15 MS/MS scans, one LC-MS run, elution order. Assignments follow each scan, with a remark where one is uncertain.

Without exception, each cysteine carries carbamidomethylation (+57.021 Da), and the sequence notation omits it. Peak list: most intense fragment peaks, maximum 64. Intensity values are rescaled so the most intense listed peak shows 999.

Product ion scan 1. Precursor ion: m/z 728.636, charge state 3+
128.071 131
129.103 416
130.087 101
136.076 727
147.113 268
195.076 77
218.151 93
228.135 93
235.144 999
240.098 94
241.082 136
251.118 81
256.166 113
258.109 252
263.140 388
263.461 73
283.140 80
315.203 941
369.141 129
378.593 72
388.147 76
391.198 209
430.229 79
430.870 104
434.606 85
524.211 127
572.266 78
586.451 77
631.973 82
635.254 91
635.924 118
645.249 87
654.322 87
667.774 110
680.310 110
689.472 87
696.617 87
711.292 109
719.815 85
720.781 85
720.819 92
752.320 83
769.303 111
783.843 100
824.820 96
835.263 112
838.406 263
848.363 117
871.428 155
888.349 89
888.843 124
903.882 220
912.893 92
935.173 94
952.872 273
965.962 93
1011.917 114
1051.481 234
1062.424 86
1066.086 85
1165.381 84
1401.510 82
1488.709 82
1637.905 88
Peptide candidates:
* YVQEQDSGQSGS[+79.9663]PSHSDPAK (confidence 0.95)
Formula: C86H131N26O39P | Theoretical neutral mass: 2182.8804 Da | Residues whose order the peaks leave open: Y1-V2, E4-D6, G8-S10, G11-S12, P13-S14, H15-S16
Peak identities: y1 = 147.113; y2 = 218.151; y3 = 315.203; y4 = 430.229; y6 = 654.322; y8 = 838.406; y10 = 1062.424; y13²⁺ = 667.774; y14²⁺ = 711.292; b2 = 263.140; b3 = 391.198; y1-H2O = 129.103; y1-NH3 = 130.087; y11-H3PO4 = 1051.481; y15-H3PO4²⁺ = 719.815; y16-H3PO4²⁺ = 783.843; y17-H3PO4²⁺ = 848.363; y17-H2O²⁺ = 888.349; y17-NH3²⁺ = 888.843; y18-NH3²⁺ = 952.872; a2 = 235.144; int VQ = 228.135; int QE-H2O = 240.098; int QE = 258.109; int QDSG = 388.147; int PSHSD = 524.211; Imm-Y = 136.076

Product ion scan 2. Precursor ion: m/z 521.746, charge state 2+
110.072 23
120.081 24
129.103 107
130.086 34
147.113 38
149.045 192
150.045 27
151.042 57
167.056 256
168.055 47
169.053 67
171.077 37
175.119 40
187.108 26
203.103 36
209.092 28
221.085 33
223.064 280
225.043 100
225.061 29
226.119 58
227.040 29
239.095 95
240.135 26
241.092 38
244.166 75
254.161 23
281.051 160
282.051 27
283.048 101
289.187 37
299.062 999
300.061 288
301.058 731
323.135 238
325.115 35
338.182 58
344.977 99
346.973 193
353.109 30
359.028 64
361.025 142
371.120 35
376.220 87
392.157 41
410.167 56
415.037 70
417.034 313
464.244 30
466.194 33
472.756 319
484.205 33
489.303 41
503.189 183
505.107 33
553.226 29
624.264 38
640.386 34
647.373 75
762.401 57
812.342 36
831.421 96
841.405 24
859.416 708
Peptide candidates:
* IS[+79.9663]DGTISAAK (confidence 0.90)
Formula: C40H72N11O19P | Theoretical neutral mass: 1041.4744 Da | Taxon: Mus musculus | Residues whose order the peaks leave open: I1-S2, G4-T5
Peak identities: y1 = 147.113; y3 = 289.187; y4 = 376.220; y5 = 489.303; y7 = 647.373; y8 = 762.401; y1-H2O = 129.103; y1-NH3 = 130.086; y9-H3PO4 = 831.421; p-H3PO4²⁺ = 472.756

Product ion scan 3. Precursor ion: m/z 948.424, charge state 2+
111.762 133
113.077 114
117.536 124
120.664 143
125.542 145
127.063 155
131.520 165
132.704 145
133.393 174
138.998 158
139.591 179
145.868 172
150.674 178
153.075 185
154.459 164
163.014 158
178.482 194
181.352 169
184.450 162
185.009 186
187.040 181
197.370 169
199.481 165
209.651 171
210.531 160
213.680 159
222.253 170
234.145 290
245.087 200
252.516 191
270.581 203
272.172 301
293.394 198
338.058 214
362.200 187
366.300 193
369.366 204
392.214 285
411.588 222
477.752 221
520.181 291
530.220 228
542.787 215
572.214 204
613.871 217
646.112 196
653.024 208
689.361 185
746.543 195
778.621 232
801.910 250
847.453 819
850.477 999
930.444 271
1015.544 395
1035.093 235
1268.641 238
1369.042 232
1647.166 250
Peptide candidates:
* NSEQAPSS[+79.9663]PAPGTSLSASK (confidence 0.75)
* NSEQAPS[+79.9663]SPAPGTSLSASK (confidence 0.10)
Localization is not certain.
Taxon: Mus musculus
Peak identities (first sequence): y2 = 234.145; y4 = 392.214; y9 = 847.453; y11 = 1015.544; b5 = 530.220; y12-H3PO4²⁺ = 542.787; y14-H3PO4 = 1268.641

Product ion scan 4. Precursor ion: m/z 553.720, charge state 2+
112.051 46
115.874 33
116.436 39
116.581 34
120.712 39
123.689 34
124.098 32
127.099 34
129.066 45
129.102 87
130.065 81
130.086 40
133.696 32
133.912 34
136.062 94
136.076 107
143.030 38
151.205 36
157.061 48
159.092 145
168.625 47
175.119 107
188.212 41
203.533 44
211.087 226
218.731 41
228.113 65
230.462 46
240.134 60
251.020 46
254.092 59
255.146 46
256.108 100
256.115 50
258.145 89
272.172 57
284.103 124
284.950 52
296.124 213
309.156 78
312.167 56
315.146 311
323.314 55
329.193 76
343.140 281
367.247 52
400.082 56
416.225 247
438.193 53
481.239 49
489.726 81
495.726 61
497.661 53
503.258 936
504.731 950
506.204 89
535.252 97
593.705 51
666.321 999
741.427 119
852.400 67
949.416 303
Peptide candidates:
* SS[+79.9663]WYSSGPR (confidence 0.55)
* S[+79.9663]SWYSSGPR (confidence 0.45)
Localization is not certain.
Taxon: Mus musculus
Peak identities (first sequence): y1 = 175.119; y2 = 272.172; y3 = 329.193; y4 = 416.225; y5 = 503.258; y6 = 666.321; y7 = 852.400; y2-NH3 = 255.146; y3-NH3 = 312.167; b2-H3PO4 = 157.061; b3-H3PO4 = 343.140; b4-H3PO4 = 506.204; p-H3PO4²⁺ = 504.731; Imm-Y = 136.076; Imm-W = 159.092

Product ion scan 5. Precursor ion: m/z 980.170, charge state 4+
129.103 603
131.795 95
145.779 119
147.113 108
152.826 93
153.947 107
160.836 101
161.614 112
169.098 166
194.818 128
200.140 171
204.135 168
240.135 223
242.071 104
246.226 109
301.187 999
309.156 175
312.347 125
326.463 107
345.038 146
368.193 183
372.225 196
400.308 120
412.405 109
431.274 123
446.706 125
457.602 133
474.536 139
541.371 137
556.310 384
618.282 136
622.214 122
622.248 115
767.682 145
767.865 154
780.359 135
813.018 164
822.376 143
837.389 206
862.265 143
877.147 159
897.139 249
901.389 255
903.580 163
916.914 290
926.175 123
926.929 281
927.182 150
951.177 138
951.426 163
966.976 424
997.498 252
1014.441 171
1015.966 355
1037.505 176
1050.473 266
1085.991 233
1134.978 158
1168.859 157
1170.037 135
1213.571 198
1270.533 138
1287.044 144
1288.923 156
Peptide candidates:
* AKPAAQSEEETATS[+79.9663]PAAS[+79.9663]PTPQSAERS[+79.9663]PSQEPSAPGK (confidence 0.50)
* AKPAAQS[+79.9663]EEETATSPAAS[+79.9663]PTPQSAERS[+79.9663]PSQEPSAPGK (confidence 0.15)
* AKPAAQSEEETATS[+79.9663]PAAS[+79.9663]PTPQS[+79.9663]AERSPSQEPSAPGK (confidence 0.10)
Localization is not certain.
Peak identities (first sequence): y1 = 147.113; y2 = 204.135; y3 = 301.187; y4 = 372.225; y6 = 556.310; y10 = 997.498; y17²⁺ = 916.914; y19²⁺ = 1015.966; y21²⁺ = 1134.978; y23³⁺ = 813.018; b2 = 200.140; b12 = 1213.571; y1-H2O = 129.103; y19-H3PO4²⁺ = 966.976; y20-H3PO4²⁺ = 1050.473; y21-H3PO4²⁺ = 1085.991; y23-H3PO4²⁺ = 1170.037; int PAA = 240.135; int PAAQ = 368.193

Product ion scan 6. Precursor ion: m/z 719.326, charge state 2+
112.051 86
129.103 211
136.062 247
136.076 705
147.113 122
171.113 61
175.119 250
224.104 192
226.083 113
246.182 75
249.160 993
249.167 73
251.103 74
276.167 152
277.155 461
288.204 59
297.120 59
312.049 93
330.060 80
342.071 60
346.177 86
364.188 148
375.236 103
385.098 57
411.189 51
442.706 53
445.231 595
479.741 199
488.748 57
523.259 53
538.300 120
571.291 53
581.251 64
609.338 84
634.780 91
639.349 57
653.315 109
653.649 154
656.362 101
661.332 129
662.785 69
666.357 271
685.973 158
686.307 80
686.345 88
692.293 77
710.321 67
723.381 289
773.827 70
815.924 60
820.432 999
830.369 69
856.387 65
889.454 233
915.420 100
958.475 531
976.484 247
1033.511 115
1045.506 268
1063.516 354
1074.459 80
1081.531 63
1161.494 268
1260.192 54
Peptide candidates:
* LYSSS[+79.9663]PGGAYVTR (confidence 0.99)
Formula: C60H93N16O23P | Theoretical neutral mass: 1436.6337 Da | Taxon: Mus musculus | Residues whose order the peaks leave open: S4-S5
Peak identities: y1 = 175.119; y2 = 276.167; y3 = 375.236; y4 = 538.300; y5 = 609.338; y6 = 666.357; y7 = 723.381; y8 = 820.432; y10 = 1074.459; y11 = 1161.494; y11²⁺ = 581.251; y12²⁺ = 662.785; b2 = 277.155; b3 = 364.188; y9-H3PO4 = 889.454; y9-H3PO4²⁺ = 445.231; y10-H3PO4 = 976.484; y10-H3PO4²⁺ = 488.748; y11-H3PO4 = 1063.516; b3-H2O = 346.177; a2 = 249.160; p-H2O²⁺ = 710.321; int YS = 251.103; int SSS[+79.9663] = 342.071; Imm-Y = 136.076

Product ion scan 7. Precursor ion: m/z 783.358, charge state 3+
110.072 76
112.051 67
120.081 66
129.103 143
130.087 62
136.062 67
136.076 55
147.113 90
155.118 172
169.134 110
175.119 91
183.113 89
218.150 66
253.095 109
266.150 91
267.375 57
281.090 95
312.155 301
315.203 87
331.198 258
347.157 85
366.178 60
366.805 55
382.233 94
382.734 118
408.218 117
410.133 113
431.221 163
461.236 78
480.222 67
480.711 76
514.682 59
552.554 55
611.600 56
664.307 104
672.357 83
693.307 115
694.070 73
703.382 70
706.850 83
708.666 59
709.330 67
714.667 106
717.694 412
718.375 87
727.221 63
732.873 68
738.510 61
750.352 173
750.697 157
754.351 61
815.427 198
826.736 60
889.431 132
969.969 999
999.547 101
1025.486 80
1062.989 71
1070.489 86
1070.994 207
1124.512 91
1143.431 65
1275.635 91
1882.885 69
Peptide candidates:
* S[+79.9663]LEPSENVHGAGGAFPASQTPSK (confidence 0.90)
Formula: C97H151N28O38P | Theoretical neutral mass: 2347.0482 Da | Taxon: Mus musculus | Residues whose order the peaks leave open: S1-L2, P4-V8, G10-F15, A17-T20, P21-S22
Peak identities: y1 = 147.113; y3 = 331.198; y7 = 718.375; y8 = 815.427; y8²⁺ = 408.218; y14 = 1275.635; y15²⁺ = 706.850; y20²⁺ = 969.969; b2 = 281.090; b3 = 410.133; y1-H2O = 129.103; y1-NH3 = 130.087; y21-H2O²⁺ = 1025.486; b2-H3PO4 = 183.113; b3-H3PO4 = 312.155; a2 = 253.095; p-H3PO4³⁺ = 750.697; int ENVH = 480.222; int PSENVH = 664.307; Imm-H = 110.072; Imm-F = 120.081

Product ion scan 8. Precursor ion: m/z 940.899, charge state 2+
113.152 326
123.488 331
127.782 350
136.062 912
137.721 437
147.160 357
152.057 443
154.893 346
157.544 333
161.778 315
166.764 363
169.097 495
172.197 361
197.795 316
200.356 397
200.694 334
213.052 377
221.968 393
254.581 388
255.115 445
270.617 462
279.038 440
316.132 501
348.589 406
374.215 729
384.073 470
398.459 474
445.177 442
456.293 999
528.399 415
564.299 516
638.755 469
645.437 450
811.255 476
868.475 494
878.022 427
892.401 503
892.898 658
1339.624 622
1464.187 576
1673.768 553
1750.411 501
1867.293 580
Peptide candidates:
* PAM[+15.9949]EPGNGS[+79.9663]LDLGGDAAGR (confidence 0.60)
Peak identities: y4 = 374.215; b2 = 169.097; b3 = 316.132; b4 = 445.177

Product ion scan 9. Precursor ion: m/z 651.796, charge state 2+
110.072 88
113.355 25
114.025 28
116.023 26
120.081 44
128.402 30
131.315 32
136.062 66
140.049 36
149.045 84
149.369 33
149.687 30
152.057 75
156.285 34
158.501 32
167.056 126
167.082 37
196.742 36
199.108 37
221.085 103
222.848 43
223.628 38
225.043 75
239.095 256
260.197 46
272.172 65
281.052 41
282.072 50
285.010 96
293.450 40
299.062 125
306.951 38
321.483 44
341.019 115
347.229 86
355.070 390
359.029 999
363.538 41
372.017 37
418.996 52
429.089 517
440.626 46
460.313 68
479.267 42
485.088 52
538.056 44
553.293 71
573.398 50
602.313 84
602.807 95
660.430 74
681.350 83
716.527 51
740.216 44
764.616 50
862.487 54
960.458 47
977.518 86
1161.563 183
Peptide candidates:
* AS[+79.9663]SDSDSILSLK (confidence 0.45)
* ASS[+79.9663]DSDSILSLK (confidence 0.45)
Localization is not certain.
Taxon: Mus musculus
Peak identities (first sequence): y2 = 260.197; y3 = 347.229; y4 = 460.313; y5 = 573.398; y6 = 660.430; y8 = 862.487; y9 = 977.518; p-H3PO4²⁺ = 602.807

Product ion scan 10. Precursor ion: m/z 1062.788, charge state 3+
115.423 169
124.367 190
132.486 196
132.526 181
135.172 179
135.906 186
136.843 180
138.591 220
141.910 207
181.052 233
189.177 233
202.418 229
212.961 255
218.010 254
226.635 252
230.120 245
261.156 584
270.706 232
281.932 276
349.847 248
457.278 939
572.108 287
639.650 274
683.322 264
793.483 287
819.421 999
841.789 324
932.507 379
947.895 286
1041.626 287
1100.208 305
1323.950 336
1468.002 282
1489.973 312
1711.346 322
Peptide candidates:
* KPINYS[+79.9663]QFEDSGNDSDDDFISSSTPVNK (confidence 0.25)
* KPINYSQFEDS[+79.9663]GNDSDDDFISSSTPVNK (confidence 0.15)
* KPINYSQFEDSGNDS[+79.9663]DDDFISSSTPVNK (confidence 0.15)
Localization is not certain.
Peak identities (first sequence): y2 = 261.156; y4 = 457.278; y8 = 819.421; y9 = 932.507; b17-H3PO4²⁺ = 947.895

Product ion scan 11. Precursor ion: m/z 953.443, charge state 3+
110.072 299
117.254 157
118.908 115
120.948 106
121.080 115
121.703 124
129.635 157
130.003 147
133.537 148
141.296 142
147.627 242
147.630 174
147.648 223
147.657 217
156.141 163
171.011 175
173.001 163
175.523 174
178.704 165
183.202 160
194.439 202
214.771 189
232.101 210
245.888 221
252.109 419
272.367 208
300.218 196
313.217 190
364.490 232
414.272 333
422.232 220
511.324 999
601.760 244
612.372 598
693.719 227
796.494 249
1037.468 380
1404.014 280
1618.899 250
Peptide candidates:
* HNELGT[+79.9663]TTGGSPEN[+0.9840]GEGTELAITPPAVK (confidence 0.55)
Peak identities: y4 = 414.272; y5 = 511.324; y6 = 612.372; y8 = 796.494; b2 = 252.109; b11-H3PO4 = 1037.468; Imm-H = 110.072

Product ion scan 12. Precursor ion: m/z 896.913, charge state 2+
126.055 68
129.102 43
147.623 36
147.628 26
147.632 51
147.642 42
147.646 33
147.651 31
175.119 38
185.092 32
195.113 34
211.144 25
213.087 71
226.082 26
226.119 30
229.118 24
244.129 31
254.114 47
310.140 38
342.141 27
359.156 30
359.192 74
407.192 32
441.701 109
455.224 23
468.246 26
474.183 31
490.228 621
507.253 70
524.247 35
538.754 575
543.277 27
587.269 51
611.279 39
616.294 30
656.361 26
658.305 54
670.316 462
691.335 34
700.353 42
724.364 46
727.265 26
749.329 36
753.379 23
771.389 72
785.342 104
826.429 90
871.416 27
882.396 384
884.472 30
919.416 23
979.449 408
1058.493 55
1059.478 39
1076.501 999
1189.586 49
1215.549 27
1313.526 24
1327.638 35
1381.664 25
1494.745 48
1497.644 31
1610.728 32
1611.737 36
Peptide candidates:
* SPS[+79.9663]LGSEDLPLAADPDK at M+1 (confidence 0.20)
* S[+79.9663]PSLGSEDLPLAADPDK at M+1 (confidence 0.20)
Localization is not certain.
Peak identities (first sequence): y3 = 359.192; y6 = 616.294; y8 = 826.429; y13 = 1327.638; b2 = 185.092; y1-H2O = 129.102; y2-H2O = 244.129; b3-H3PO4 = 254.114

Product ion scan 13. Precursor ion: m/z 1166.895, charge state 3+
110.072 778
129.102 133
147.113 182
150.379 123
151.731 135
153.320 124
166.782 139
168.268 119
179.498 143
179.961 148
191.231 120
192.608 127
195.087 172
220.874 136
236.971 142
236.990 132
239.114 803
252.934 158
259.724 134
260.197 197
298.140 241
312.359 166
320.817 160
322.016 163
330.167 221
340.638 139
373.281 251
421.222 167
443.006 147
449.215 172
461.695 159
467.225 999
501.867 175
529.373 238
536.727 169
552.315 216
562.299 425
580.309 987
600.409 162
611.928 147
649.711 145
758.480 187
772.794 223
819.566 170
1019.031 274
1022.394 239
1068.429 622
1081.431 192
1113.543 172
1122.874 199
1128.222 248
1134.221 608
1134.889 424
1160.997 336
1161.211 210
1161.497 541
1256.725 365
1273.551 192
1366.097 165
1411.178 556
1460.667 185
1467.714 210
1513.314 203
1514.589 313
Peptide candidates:
* HTEVLPAEEENDS[+79.9663]LGTESSHGAGALESAAGVLIK (confidence 0.60)
* HTEVLPAEEENDSLGTES[+79.9663]SHGAGALESAAGVLIK (confidence 0.15)
* HTEVLPAEEENDSLGTESS[+79.9663]HGAGALESAAGVLIK (confidence 0.10)
* HTEVLPAEEENDSLGT[+79.9663]ESSHGAGALESAAGVLIK (confidence 0.05)
Localization is not certain.
Taxon: Mus musculus
Peak identities (first sequence): y1 = 147.113; y2 = 260.197; y3 = 373.281; y5 = 529.373; y6 = 600.409; y8 = 758.480; y14 = 1256.725; b2 = 239.114; b4 = 467.225; b5 = 580.309; y1-H2O = 129.102; y22-H3PO4²⁺ = 1019.031; y29-H3PO4²⁺ = 1411.178; y30-H3PO4²⁺ = 1467.714; b4-H2O = 449.215; b5-H2O = 562.299; a5 = 552.315; p-H3PO4³⁺ = 1134.221; p-NH3³⁺ = 1161.211; int HG = 195.087; int PAE = 298.140; int TEV = 330.167; Imm-H = 110.072

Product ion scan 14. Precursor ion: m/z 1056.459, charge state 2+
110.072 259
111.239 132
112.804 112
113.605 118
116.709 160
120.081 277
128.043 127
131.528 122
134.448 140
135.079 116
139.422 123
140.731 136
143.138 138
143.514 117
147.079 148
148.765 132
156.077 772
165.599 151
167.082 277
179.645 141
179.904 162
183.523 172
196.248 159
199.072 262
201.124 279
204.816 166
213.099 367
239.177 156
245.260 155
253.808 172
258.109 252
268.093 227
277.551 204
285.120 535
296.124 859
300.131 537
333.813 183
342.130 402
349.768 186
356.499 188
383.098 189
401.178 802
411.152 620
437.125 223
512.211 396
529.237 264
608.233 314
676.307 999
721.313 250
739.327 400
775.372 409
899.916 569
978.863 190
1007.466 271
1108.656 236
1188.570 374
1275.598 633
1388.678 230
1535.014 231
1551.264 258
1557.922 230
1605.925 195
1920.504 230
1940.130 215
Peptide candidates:
* SQS[+79.9663]PEDLSGVQEVFQTSGH (confidence 0.90)
Formula: C85H131N24O37P | Theoretical neutral mass: 2110.8845 Da | Taxon: Mus musculus | Residues whose order the peaks leave open: S1-S3, P4-D6, G9-E12
Peak identities: y1 = 156.077; y2 = 213.099; y3 = 300.131; y4 = 401.178; y5 = 529.237; y6 = 676.307; y7 = 775.372; y11 = 1188.570; y12 = 1275.598; y13 = 1388.678; b3 = 383.098; y5-NH3 = 512.211; y17-H3PO4²⁺ = 899.916; b2-NH3 = 199.072; b3-H3PO4 = 285.120; b7-H3PO4 = 739.327; p-H3PO4²⁺ = 1007.466; int LS = 201.124; int QE = 258.109; int PED = 342.130; Imm-H = 110.072; Imm-F = 120.081

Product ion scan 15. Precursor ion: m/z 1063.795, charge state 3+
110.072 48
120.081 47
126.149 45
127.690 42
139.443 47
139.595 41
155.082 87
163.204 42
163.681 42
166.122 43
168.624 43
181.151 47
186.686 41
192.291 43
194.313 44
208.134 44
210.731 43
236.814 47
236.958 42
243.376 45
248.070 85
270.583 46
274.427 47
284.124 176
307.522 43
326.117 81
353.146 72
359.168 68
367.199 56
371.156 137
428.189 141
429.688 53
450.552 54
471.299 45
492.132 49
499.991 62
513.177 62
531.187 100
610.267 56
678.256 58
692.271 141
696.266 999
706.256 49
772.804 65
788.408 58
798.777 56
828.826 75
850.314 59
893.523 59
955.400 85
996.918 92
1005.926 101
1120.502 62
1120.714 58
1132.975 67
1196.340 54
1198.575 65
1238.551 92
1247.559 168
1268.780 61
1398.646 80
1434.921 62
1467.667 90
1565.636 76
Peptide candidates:
* SRDS[+79.9663]PTGSSGSFHLCPGVTPSSIVPGESCF (confidence 0.85)
Formula: C131H202N37O50PS2 | Theoretical neutral mass: 3188.3580 Da | Taxon: Mus musculus | Residues whose order the peaks leave open: S1-D3, S4-H13, L14-C15, P16-V18, P20-V24, P25-S28, C29-F30
Peak identities: y2 = 326.117; y6 = 696.266; b3 = 359.168; b13²⁺ = 692.271; b15²⁺ = 828.826; b18²⁺ = 955.400; b19²⁺ = 1005.926; b24²⁺ = 1247.559; y6-H2O = 678.256; b4-H3PO4 = 428.189; b6-H2O = 706.256; b8-H2O = 850.314; b14-H3PO4 = 1398.646; b19-H2O²⁺ = 996.918; b22-NH3²⁺ = 1132.975; b24-H3PO4²⁺ = 1198.575; b24-H2O²⁺ = 1238.551; int PG = 155.082; int SC = 248.070; int PGE = 284.124; int PGES = 371.156; int PGESC = 531.187; Imm-H = 110.072; Imm-F = 120.081

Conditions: This sample is of Mus musculus origin. Sample details: material: cerebellar neural progenitor cells (primary culture); extract: phosphopeptides. For digestion, trypsin was used. Mass spectrometer used: LTQ Orbitrap Elite.